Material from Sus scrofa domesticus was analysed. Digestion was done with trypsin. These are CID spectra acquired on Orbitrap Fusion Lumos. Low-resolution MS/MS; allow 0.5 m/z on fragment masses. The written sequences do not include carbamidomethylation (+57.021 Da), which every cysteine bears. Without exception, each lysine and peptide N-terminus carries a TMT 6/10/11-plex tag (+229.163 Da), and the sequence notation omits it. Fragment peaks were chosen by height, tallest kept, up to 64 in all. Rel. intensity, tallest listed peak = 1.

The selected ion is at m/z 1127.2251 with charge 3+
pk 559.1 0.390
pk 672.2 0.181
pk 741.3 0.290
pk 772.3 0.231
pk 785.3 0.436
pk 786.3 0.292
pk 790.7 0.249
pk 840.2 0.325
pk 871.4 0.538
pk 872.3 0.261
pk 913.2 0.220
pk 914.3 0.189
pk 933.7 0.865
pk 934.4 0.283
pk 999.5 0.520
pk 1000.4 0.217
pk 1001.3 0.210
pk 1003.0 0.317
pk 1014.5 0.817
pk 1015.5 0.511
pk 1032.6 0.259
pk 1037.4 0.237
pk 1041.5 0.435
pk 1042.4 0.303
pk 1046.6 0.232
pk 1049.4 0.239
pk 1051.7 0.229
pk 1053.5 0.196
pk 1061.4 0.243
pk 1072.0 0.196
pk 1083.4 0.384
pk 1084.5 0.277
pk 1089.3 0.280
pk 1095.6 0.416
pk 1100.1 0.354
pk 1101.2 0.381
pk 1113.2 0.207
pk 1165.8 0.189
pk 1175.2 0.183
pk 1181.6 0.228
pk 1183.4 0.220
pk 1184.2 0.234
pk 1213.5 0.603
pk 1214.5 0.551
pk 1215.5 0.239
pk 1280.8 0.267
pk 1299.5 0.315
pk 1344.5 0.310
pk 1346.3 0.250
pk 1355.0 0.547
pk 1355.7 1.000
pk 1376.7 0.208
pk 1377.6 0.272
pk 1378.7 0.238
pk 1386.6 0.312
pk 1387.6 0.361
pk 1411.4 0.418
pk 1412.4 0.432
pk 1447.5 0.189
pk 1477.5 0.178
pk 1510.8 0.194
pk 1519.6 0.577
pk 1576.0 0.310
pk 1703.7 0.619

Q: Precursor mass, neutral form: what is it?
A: Multiplying (m/z − 1.00728) by 3 gives a neutral mass of 3378.653 Da.

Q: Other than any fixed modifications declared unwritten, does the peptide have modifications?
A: No modification to report.

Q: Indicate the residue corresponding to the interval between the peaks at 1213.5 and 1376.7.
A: The interval measures 163.2 and matches tyrosine (Y), residue mass 163.1.

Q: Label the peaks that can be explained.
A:
y5 559.1
y6 +L 672.2
y7 +L 785.3
y9 +TQ 1014.5
y12 +GEV 1299.5
y13 +S 1386.6
b5 772.3
b8 +VGA 999.5
b10 +TI 1213.5
b11 +Y 1376.7
b15(2+) 933.7
b17(2+) +QS 1041.5
b20(2+) +GEV 1183.4
b23(2+) +TQL 1355.0
b24(2+) +L 1411.4
b6 or y16(2+) 871.4
b8+i 1000.4
y9+i 1015.5
b10+i 1214.5

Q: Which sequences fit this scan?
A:
1. EGDQIVGATIYFDNLQSGEVTQLLNTMGH - 99%

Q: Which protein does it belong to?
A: AHNAK nucleoprotein (AHNAK, A0ABB5UP96), residues 52 to 80 (not unique: other genes encoding it, 14).

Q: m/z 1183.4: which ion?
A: Peak m/z 1183.4 -> b20(2+): the first 20 residues (EGDQIVGATIYFDNLQSGEV), charge 2+.

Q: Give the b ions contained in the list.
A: b5, b8, b10, b11, b15, b17, b20, b23 and b24.